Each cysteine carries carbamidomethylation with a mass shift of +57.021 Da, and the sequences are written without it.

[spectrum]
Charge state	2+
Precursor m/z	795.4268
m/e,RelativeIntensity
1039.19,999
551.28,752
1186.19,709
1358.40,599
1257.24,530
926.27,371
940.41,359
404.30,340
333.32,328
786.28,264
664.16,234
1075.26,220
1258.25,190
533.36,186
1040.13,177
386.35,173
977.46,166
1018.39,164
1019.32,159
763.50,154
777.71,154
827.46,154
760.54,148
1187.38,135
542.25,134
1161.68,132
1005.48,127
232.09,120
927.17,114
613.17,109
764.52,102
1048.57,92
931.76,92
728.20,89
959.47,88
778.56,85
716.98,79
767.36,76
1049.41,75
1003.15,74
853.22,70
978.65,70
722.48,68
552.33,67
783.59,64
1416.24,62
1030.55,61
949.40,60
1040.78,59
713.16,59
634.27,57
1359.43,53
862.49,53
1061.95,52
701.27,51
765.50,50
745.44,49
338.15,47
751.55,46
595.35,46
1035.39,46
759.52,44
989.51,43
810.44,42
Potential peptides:
1) GEEIIADVVLFATGR [almost certain]
Chemical formula: C71H116N18O23 | Monoisotopic mass: 1588.8461 Da | Intensity explained: 56% | Bond coverage: 10 of 14 | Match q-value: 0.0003 | From protein: Glutathione reductase, cytosolic (GRC2, P48642) | Location: 281-295 | Protein's organism: Oryza sativa | Observed mass: 1588.839 Da | Order taken from the database: G1-I4, G14-R15
Assignments: 232.09 (y2), 333.32 (y3), 404.30 (y4), 542.25 (b5), 551.28 (y5), 552.33 (y5 isotope), 595.35 (b6-H2O), 613.17 (b6), 664.16 (y6), 728.20 (b7), 745.44 (y7-H2O), 763.50 (y7), 786.28 (p-H2O++), 827.46 (b8), 862.49 (y8), 926.27 (b9), 927.17 (b9 isotope), 959.47 (y9-H2O), 977.46 (y9), 978.65 (y9 isotope), 1030.55 (y10-H2O), 1039.19 (b10), 1040.13 (b10 isotope), 1048.57 (y10), 1049.41 (y10 isotope), 1161.68 (y11), 1358.40 (b13), 1359.43 (b13 isotope)

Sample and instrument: The sample derives from Oryza sativa. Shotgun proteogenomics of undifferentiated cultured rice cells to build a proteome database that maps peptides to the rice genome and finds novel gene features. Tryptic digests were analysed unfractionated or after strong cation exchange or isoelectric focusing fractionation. The sample was digested using trypsin. Instrument: LTQ Orbitrap. MS2 resolution: low (0.5 m/z tolerance).